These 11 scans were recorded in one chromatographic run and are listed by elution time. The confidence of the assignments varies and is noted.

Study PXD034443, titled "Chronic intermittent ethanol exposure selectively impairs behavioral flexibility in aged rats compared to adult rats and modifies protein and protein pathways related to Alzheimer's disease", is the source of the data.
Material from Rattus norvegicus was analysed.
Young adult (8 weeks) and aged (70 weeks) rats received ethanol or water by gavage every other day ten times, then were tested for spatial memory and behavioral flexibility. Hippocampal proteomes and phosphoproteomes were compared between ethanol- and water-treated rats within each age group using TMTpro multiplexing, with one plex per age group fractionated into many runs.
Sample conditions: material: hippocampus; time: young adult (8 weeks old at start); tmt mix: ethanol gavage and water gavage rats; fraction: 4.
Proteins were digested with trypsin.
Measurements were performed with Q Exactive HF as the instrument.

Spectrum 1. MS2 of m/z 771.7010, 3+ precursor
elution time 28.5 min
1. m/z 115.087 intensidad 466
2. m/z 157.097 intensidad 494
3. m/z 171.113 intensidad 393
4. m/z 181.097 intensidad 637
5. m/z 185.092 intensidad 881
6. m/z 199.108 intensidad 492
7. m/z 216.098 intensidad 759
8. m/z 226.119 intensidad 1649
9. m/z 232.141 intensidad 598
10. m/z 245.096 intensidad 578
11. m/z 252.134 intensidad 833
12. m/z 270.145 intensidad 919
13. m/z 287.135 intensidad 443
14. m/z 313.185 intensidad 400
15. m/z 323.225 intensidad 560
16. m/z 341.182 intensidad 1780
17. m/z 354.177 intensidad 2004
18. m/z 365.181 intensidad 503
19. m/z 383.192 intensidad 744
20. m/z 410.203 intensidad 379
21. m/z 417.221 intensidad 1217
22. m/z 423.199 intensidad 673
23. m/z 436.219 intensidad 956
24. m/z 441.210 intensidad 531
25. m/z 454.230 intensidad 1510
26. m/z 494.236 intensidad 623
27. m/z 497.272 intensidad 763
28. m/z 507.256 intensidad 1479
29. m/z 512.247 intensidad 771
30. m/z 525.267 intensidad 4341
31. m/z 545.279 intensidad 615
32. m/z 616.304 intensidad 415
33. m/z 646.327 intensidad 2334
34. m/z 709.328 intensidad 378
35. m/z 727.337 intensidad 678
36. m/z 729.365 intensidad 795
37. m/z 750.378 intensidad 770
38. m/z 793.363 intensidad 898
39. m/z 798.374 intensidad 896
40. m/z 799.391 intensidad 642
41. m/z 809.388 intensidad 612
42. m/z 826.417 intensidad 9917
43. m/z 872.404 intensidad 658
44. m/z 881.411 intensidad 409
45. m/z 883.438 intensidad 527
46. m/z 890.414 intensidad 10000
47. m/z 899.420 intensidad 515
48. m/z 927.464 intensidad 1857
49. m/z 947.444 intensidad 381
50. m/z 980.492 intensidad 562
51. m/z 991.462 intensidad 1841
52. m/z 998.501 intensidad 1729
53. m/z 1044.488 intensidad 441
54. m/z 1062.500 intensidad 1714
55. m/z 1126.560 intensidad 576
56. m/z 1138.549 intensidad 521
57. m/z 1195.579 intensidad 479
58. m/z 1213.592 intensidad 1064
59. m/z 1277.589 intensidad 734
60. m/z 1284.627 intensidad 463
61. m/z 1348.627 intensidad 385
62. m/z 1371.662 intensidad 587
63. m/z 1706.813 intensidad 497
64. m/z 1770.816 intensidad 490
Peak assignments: none
Match: no peptide assigned

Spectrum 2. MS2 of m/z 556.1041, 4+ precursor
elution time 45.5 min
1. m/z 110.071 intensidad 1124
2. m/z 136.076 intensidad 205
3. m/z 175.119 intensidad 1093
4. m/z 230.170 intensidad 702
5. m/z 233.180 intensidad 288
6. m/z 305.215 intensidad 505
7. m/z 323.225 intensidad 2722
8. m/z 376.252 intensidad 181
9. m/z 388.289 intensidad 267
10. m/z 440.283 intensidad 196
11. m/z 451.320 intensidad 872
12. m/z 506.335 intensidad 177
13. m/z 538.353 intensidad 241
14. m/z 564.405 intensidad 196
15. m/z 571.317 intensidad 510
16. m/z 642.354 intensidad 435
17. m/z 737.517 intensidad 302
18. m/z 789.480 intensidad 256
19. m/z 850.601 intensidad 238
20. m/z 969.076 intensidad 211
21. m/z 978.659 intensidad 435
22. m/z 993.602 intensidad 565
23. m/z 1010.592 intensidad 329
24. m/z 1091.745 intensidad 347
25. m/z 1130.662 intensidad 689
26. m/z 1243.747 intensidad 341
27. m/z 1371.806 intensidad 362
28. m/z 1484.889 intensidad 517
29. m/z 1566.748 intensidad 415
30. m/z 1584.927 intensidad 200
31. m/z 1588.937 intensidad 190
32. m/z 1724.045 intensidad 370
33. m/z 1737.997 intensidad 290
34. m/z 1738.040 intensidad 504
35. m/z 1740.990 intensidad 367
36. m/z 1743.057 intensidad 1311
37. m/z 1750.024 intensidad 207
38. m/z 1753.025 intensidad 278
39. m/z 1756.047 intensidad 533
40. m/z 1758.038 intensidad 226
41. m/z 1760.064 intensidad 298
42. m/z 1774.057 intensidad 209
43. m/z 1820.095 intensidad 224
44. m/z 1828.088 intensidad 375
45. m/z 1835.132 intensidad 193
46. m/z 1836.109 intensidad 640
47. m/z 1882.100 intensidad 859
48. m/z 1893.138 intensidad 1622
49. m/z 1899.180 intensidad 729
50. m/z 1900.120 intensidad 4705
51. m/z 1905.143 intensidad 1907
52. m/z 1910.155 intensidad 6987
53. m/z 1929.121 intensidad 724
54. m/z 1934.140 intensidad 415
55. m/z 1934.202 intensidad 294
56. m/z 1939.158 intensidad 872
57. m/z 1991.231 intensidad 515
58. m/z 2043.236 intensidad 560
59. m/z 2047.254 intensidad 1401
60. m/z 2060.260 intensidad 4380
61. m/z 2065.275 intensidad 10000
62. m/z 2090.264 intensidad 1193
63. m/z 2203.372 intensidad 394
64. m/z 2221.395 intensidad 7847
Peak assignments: none
Match: not identified

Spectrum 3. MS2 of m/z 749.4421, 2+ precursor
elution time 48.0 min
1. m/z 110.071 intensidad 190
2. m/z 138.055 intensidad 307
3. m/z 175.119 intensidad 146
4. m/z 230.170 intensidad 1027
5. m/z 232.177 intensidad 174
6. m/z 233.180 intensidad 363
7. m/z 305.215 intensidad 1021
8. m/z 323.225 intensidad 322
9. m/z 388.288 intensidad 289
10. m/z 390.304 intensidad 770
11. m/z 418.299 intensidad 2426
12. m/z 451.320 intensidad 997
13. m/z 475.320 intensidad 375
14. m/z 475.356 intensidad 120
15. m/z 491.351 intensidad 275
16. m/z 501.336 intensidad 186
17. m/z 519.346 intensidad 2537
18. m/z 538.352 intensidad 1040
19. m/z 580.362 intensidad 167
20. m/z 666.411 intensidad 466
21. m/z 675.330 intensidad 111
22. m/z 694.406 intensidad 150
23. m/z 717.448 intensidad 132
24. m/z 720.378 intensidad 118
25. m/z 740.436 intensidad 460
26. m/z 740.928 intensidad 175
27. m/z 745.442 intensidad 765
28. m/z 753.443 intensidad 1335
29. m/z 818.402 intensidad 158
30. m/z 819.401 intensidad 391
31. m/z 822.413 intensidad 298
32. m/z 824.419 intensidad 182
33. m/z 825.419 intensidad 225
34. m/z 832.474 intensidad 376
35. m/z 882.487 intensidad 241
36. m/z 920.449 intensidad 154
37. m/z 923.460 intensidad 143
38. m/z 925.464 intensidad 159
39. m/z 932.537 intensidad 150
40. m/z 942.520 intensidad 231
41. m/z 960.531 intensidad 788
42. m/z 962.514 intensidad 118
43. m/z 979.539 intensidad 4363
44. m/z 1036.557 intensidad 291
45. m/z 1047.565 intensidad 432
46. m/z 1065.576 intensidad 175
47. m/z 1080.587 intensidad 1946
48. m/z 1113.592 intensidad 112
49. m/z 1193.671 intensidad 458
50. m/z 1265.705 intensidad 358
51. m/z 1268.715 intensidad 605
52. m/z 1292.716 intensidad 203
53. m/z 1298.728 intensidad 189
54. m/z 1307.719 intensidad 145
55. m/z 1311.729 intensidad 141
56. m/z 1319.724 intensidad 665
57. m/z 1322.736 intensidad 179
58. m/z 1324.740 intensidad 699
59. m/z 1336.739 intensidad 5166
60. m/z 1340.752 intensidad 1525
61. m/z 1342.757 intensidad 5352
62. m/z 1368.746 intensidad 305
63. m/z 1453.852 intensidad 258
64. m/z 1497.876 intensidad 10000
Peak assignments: y1 +K(+304.21) 451.320; y2 +S 538.352; y3 +Q 666.411; y4 +S 753.443; y5 +E 882.487; y6 +P 979.539; y7 +T 1080.587; b1 +(+304.21)-L 418.299; b2 +T 519.346; b4 +PE 745.442; b5 +S 832.474; b6 +Q 960.531; b7 +S 1047.565; y6-NH3 962.514; b2-H2O 501.336; b6-H2O 942.520; a1 390.304; a2 491.351; a4 717.448; a6 932.537; prec-H2O 2+ 740.436; prec-NH3 2+ 740.928; prec 1497.876; intact tag 305.215
Match: (+304.21)-LTPESQSK(+304.21)
Chance of being right: 90%
PTMs: a TMTpro tag on the N-terminus and a TMTpro tag on K8 | Order not fixed by the main ion series: none

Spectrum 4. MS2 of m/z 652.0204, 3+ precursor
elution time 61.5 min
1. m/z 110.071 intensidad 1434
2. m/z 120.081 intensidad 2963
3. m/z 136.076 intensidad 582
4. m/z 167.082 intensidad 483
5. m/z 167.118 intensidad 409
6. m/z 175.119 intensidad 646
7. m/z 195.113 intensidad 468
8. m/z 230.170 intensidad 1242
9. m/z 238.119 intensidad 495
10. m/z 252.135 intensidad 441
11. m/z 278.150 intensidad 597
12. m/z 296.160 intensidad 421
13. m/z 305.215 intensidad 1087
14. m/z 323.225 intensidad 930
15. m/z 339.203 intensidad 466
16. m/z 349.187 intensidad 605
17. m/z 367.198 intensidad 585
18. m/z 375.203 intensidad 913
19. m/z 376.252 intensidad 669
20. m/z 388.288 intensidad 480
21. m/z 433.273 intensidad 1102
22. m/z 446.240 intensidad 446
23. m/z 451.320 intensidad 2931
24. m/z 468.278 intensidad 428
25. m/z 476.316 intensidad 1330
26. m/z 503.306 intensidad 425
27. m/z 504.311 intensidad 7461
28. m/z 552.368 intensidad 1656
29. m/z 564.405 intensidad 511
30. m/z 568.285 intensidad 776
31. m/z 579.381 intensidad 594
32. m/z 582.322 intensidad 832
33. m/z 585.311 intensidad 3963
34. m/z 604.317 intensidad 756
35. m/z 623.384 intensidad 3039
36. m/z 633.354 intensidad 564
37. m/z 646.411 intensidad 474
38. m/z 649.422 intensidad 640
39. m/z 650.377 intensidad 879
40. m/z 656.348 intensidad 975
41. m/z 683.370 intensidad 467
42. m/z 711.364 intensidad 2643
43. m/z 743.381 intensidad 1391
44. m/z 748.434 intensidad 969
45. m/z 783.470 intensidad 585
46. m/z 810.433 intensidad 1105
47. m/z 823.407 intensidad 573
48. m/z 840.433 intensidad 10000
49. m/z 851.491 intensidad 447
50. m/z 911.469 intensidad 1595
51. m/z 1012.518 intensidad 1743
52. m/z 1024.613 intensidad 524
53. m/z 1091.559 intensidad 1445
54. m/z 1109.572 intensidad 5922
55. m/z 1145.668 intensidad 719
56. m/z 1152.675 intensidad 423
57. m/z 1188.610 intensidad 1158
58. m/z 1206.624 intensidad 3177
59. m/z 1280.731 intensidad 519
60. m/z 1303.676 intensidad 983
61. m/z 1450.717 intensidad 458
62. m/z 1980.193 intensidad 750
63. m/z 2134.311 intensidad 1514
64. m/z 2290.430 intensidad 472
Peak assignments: none
Match: no reliable match

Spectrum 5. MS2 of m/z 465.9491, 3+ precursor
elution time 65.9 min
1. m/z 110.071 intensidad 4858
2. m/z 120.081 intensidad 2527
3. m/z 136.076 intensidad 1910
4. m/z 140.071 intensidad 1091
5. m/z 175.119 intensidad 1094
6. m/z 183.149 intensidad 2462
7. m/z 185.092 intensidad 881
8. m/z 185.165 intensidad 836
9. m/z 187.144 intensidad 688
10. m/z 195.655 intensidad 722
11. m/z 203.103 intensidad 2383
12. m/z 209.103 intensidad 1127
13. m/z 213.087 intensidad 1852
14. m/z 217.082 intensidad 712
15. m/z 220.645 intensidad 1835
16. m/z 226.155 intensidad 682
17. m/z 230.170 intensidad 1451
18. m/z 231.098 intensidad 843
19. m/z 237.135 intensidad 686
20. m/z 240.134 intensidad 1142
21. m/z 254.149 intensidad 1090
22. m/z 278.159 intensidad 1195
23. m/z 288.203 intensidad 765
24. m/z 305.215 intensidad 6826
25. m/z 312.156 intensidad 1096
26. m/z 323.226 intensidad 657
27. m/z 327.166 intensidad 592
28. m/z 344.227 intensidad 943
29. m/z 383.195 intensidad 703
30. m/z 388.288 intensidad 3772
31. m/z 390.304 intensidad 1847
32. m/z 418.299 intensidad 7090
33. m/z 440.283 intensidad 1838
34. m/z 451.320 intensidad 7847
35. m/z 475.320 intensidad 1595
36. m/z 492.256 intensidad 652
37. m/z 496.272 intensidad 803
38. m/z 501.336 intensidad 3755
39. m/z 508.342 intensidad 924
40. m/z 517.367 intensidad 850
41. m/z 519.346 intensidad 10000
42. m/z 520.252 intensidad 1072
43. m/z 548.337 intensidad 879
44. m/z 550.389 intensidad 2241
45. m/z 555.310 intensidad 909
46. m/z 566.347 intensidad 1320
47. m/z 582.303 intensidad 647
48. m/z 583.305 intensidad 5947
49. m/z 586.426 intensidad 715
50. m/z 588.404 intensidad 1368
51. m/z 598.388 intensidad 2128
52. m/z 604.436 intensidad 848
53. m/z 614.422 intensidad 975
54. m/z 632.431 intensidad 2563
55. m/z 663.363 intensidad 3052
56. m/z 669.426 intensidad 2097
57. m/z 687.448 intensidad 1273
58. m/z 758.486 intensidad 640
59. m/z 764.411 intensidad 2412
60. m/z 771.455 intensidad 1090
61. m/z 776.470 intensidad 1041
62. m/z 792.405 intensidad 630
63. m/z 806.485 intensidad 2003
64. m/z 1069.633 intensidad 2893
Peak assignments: y1 +K(+304.21) 451.320; y2 +D 566.347; b1 +(+304.21)-L 418.299; y2-H2O 548.337; y3-H2O 663.363; a1 390.304; intact tag 305.215
Match: (+304.21)-LPISDDK(+304.21)
Chance of being right: 45%

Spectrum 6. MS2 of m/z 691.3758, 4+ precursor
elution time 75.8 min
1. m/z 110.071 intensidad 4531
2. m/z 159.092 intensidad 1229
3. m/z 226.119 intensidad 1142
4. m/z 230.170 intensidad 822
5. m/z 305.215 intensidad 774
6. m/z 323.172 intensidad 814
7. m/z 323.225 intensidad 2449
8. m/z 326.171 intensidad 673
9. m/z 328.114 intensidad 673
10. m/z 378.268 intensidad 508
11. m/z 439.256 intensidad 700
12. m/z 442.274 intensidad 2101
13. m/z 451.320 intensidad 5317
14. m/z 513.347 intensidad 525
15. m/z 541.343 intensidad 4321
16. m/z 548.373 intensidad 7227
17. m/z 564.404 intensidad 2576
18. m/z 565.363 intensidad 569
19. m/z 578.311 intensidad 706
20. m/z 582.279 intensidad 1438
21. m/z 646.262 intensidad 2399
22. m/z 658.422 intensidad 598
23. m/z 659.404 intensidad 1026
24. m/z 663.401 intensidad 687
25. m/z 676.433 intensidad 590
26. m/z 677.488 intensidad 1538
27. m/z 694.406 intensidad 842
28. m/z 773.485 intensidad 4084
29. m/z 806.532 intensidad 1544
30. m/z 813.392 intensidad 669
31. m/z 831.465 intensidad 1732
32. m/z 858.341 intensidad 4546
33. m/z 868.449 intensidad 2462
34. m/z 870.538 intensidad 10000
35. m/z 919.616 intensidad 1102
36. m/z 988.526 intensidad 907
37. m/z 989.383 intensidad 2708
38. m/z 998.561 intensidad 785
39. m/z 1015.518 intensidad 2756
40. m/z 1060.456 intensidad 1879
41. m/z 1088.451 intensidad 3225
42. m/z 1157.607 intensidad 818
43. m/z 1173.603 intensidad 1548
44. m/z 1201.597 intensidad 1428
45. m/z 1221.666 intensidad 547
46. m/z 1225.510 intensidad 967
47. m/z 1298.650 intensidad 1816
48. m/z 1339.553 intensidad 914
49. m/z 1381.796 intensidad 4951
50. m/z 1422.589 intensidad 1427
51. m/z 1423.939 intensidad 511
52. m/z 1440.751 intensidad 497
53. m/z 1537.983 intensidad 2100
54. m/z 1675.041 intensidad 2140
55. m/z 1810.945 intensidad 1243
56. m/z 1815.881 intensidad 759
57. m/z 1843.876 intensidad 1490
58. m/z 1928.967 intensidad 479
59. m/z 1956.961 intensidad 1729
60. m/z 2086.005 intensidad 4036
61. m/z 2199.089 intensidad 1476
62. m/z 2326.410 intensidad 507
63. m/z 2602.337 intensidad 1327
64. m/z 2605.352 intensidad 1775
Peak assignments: y1 +K(+304.21) 451.320; y2 +I 564.404; y3 +L 677.488; y4 +E 806.532; y5 +L 919.616; b12 3+ 582.279; b13 +V 1843.876; b14 +L 1956.961; b15 +E 2086.005; b16 +L 2199.089; a13 1815.881; a14 1928.967; DPD internal 328.114; Imm-H 110.071; intact tag 305.215
Match: (+304.21)-C(+57.02)DVRDPDMVHNTVLELIK(+304.21)
Chance of being right: 70%
Likely interfering peptide: (+304.21)-HVPDDFWPPQPK(+304.21), charge 3, m/z 691.05; its peaks: b2 541.343; y2 548.373; y3 676.433; y4 773.485; b5 868.449; y5 870.538; b6 1015.518; b7 1201.597; b8 1298.650

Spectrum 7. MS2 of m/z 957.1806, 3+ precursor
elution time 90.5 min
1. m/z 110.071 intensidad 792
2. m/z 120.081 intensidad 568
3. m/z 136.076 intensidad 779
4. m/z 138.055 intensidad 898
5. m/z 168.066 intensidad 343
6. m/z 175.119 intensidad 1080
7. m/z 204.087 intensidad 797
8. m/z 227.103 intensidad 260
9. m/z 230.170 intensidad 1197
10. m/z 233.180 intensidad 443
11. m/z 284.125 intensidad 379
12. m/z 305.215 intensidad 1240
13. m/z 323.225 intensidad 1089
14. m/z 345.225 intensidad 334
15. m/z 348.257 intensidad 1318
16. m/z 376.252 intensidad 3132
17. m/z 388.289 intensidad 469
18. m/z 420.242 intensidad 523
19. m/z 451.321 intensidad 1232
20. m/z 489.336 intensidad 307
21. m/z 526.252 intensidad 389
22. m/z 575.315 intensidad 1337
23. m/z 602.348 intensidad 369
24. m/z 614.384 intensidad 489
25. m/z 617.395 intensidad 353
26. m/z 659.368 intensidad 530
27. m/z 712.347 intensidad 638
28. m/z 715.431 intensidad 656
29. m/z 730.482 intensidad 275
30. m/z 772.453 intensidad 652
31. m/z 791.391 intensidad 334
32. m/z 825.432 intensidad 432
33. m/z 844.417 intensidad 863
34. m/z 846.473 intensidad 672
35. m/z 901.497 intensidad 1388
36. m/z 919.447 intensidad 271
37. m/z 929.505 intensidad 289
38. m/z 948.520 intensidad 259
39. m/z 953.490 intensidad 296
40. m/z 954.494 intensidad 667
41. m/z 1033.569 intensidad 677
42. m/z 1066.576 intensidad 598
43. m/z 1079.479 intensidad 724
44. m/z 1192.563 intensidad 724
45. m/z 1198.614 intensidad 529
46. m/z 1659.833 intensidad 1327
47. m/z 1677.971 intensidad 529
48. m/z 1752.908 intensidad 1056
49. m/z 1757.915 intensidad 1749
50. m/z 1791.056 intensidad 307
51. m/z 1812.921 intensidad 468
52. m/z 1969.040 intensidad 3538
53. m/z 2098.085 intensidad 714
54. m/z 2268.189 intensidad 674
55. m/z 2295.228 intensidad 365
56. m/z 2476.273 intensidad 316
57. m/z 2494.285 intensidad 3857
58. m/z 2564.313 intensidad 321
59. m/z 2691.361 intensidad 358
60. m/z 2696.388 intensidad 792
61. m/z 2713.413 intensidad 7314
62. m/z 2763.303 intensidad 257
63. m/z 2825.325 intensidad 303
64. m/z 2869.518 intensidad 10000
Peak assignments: none
Match: no reliable match
Seems to contain ions of: (+304.21)-DYELQLMTYK(+304.21), charge 2, m/z 956.52; its peaks: y1 451.321; y2 614.384; b3 712.347; y3 715.431; b4 825.432; y4 846.473; b5 953.490; b6 1066.576

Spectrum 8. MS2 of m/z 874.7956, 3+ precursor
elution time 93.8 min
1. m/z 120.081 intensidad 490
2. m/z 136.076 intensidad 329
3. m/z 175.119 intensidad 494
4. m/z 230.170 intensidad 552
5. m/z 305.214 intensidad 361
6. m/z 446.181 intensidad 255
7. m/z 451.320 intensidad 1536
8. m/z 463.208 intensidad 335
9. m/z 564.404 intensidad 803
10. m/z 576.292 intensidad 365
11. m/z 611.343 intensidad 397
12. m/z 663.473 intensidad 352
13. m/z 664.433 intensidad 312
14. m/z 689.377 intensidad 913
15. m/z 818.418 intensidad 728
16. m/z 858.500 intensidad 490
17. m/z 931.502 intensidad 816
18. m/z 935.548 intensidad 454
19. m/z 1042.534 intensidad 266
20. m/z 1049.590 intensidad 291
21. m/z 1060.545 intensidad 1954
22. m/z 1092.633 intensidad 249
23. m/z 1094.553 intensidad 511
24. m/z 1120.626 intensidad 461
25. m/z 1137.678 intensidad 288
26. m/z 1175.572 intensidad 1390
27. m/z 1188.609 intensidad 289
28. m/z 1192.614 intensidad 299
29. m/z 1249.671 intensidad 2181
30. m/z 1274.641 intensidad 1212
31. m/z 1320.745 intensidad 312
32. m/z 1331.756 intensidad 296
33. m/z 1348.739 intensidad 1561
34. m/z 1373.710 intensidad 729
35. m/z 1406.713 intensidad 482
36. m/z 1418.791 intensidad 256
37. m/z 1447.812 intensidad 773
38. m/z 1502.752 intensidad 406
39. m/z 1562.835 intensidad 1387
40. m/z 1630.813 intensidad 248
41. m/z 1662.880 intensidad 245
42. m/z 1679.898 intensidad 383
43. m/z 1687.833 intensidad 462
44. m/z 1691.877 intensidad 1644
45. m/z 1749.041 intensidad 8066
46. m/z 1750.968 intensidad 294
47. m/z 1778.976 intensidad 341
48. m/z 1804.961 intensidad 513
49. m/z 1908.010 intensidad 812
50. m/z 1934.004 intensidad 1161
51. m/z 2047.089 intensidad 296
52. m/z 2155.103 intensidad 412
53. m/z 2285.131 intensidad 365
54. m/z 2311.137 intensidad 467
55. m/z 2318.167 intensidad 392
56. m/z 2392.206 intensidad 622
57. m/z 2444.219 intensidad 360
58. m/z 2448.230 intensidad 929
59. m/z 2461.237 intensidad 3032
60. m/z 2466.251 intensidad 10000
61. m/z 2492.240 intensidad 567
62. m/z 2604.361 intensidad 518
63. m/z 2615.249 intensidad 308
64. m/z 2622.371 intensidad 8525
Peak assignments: none
Match: no peptide assigned

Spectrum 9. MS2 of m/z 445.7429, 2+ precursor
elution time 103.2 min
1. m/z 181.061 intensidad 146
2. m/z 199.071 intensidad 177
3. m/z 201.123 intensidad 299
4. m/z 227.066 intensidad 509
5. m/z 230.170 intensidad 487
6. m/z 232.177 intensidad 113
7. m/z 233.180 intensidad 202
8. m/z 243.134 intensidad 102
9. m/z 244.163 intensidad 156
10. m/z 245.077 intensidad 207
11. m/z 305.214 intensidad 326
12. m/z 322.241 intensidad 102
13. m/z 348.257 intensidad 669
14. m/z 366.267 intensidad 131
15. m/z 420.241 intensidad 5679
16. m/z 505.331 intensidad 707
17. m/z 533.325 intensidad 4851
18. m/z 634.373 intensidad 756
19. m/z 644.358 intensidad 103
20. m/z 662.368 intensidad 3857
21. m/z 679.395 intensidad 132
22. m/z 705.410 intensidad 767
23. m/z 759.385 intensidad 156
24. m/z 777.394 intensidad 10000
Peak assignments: none
Match: no peptide assigned

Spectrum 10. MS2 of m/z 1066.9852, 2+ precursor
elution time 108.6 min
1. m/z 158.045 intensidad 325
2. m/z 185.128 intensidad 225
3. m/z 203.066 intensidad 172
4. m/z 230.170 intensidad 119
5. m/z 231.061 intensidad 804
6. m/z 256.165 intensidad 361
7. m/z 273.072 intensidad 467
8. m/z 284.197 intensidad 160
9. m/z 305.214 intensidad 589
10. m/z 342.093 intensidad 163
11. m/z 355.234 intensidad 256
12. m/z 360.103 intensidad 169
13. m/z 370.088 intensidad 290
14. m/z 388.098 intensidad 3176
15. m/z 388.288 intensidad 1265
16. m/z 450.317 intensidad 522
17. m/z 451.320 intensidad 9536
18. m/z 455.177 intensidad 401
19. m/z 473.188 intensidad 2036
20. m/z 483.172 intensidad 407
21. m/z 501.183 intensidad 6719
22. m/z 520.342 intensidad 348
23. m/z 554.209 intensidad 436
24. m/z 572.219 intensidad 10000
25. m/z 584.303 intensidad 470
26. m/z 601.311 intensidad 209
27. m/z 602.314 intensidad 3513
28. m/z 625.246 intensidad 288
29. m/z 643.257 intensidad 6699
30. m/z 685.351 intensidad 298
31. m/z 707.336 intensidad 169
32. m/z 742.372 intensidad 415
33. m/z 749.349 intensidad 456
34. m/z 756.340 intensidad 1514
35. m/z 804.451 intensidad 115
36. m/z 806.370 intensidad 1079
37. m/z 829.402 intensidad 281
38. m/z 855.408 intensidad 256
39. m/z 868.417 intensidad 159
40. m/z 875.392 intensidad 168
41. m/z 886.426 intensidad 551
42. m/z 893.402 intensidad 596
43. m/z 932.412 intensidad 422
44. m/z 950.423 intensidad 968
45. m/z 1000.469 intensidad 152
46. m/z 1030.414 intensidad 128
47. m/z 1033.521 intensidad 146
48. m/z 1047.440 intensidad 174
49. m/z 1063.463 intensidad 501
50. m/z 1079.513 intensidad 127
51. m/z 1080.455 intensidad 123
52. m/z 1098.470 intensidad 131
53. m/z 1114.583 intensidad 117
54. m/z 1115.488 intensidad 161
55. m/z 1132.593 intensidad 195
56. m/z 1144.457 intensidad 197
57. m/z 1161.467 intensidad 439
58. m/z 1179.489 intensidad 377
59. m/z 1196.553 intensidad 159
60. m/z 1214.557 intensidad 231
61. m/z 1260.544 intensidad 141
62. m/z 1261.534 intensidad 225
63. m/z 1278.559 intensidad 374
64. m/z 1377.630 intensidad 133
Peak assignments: none
Match: no reliable match

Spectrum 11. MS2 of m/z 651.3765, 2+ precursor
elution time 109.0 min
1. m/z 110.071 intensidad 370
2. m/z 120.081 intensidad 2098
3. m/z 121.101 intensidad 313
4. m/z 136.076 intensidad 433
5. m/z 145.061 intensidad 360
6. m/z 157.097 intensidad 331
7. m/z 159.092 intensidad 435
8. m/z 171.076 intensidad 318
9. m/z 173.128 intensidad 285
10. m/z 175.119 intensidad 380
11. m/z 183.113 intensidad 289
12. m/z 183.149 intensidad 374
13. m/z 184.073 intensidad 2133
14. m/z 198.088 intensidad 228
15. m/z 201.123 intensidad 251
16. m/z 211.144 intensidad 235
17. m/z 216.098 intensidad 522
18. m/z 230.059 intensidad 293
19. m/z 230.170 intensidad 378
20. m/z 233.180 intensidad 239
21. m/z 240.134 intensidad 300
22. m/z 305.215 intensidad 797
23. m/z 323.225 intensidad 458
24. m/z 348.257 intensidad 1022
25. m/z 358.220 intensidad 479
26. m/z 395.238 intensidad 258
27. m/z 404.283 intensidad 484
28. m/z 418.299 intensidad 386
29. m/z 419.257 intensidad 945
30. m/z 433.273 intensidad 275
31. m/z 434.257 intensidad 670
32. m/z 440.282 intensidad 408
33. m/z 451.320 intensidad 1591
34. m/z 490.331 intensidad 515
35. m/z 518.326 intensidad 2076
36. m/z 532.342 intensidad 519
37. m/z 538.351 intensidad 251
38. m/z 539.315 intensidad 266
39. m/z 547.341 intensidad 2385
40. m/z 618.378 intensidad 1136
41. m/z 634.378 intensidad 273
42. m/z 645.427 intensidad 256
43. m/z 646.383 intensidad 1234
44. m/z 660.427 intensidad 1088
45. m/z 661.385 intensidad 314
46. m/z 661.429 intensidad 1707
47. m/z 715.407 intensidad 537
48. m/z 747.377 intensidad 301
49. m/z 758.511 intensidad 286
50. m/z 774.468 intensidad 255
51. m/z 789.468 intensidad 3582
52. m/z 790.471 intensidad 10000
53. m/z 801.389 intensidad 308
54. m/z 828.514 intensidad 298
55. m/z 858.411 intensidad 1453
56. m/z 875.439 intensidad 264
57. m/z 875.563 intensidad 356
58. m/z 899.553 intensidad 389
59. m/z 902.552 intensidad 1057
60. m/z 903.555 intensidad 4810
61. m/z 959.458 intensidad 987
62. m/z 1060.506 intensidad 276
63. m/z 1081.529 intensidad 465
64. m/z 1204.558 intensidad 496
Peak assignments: none
Match: no reliable match